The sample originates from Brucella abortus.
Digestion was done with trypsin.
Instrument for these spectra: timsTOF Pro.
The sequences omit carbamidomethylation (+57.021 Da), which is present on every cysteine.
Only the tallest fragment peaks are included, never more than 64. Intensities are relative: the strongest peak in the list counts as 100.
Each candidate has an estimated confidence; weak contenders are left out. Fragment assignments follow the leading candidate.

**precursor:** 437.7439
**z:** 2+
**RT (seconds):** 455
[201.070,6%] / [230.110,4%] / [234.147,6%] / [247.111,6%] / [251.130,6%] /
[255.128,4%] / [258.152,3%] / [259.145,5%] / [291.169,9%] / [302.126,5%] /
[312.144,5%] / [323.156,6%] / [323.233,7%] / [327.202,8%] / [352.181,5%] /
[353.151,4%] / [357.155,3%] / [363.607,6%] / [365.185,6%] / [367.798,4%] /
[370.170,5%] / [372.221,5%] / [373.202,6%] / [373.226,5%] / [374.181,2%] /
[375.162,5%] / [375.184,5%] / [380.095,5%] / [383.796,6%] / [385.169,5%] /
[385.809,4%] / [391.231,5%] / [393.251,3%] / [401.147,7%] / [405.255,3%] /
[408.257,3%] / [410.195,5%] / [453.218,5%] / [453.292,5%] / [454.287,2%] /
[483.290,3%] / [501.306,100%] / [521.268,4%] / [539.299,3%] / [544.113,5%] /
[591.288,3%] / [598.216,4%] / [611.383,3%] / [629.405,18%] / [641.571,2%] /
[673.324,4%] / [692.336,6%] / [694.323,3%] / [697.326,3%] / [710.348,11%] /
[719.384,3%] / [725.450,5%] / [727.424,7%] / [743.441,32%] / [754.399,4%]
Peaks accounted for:
y5 501.306
y7 743.441
y6 629.405
y3 291.169
y2 234.147
y7²⁺ 372.221
y7-H2O 725.450
b3-NH3 357.155
y5-H2O 483.290
y6-H2O 611.383
b3 374.181
Proposed sequence: MNKPLGSK
Conf.: 0.99
Mods: none; Species: Brucella abortus